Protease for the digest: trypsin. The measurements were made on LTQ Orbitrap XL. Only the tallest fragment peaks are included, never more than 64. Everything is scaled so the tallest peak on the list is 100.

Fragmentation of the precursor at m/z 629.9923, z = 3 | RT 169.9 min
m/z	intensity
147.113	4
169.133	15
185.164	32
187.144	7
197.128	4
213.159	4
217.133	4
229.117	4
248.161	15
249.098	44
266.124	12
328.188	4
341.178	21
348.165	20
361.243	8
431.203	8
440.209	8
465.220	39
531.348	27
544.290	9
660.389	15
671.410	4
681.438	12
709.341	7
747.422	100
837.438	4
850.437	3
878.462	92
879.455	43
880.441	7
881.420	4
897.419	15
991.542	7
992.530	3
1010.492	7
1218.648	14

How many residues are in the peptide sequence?
17 residues in total.

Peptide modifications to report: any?
None.

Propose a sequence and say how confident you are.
{"AQHQPFSTLMSEGLLTK": "near certain, 99%"}

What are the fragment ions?
147.11 = y(1), 248.16 = y(2), 266.12 = internal-QH, 361.24 = y(3), 440.21 = b(8)-H2O^2, 465.22 = b(4), 531.35 = y(5), 660.39 = y(6), 709.34 = b(6), 747.42 = y(7), 878.46 = y(8), 897.42 = b(8), 991.54 = y(9), 1010.49 = b(9)